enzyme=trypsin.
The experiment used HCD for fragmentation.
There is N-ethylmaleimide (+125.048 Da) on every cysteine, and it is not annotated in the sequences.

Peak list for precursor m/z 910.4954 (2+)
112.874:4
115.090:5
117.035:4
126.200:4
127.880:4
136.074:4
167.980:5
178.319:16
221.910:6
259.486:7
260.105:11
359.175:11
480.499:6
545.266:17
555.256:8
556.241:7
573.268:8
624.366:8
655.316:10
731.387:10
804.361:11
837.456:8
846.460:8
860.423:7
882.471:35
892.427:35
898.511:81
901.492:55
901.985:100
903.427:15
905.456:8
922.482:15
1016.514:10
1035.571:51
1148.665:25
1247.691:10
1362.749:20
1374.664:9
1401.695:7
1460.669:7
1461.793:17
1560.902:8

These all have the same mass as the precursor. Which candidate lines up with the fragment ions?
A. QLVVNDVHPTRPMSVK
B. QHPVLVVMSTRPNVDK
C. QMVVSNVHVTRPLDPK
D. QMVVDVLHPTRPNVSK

Candidate D, QMVVDVLHPTRPNVSK.

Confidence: very high
Explained peaks: 898.511 y8, 1035.571 y9, 1148.665 y10, 624.366 y11(2+), 1362.749 y12, 1461.793 y13, 1560.902 y14, 846.460 y15(2+), 260.105 b2, 359.175 b3, 573.268 b5, 922.482 b8, 837.456 b15(2+), 555.256 b5-18, 556.241 b5-17, 655.316 b6-17, 905.456 b8-17, 901.492 precursor-18(2+), 901.985 precursor-17(2+)